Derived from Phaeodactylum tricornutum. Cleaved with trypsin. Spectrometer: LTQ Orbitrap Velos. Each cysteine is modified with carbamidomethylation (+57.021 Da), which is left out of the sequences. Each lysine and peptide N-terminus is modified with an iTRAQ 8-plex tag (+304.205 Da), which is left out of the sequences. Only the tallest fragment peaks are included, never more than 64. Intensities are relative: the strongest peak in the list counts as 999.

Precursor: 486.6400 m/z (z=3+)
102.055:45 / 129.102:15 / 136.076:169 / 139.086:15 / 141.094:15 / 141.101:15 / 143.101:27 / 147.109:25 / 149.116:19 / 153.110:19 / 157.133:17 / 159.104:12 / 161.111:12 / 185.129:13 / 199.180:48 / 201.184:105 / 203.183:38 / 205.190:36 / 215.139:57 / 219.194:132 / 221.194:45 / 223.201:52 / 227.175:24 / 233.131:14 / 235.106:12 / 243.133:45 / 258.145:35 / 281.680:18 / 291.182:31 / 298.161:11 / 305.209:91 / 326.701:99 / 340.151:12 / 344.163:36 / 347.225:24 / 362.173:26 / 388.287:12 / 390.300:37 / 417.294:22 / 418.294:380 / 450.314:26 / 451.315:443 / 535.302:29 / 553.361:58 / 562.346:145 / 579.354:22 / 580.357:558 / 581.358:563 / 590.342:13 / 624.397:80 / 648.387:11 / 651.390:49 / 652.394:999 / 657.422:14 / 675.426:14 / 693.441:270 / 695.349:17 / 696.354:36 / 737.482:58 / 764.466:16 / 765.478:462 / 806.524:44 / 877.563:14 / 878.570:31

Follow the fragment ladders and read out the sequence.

The neutral mass is 1456.898 Da for the 3+ precursor at m/z 486.6400.

In the y series, reading runs from the C-terminus and begins at water plus a proton (19.018):
y1 451.315: +432.297 = K(+304.21)
y2 580.357: +129.042 = E
y3 693.441: +113.084 = L/I
y4 806.524: +113.083 = L/I
y5 877.563: +71.039 = A
Beyond the last y ion, up to the whole peptide (MH+): 580.34 = a gap (could be L/I + Y, after taking off the terminal +304.21, in either order)

The b series is read from the N-terminus and starts from a proton (1.007):
b1 418.294: +417.287 = L/I with the terminal +304.21
b2 581.358: +163.064 = Y
b3 652.394: +71.036 = A
b4 765.478: +113.084 = L/I
Difference between MH+ less water and the last b ion: 674.42 = an unresolved gap

This spectrum was matched to LYALLEK, which has a computed mass of 1456.911 Da. These steps cannot tell L from I.

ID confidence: almost certain, 99%
Fragment annotation:
m/z 102.055: Imm-E
m/z 136.076: Imm-Y
m/z 157.133: internal-AL-CO
m/z 185.129: internal-AL
m/z 199.180: internal-LL-CO
m/z 215.139: internal-LE-CO
m/z 227.175: internal-LL
m/z 235.106: internal-YA
m/z 243.133: internal-LE
m/z 281.680: y2-H2O 2+
m/z 305.209: whole tag
m/z 347.225: y3 2+
m/z 390.300: a1
m/z 418.294: b1
m/z 451.315: y1
m/z 553.361: a2
m/z 562.346: y2-H2O
m/z 580.357: y2
m/z 581.358: b2
m/z 624.397: a3
m/z 652.394: b3
m/z 675.426: y3-H2O
m/z 693.441: y3
m/z 737.482: a4
m/z 765.478: b4
m/z 806.524: y4
m/z 877.563: y5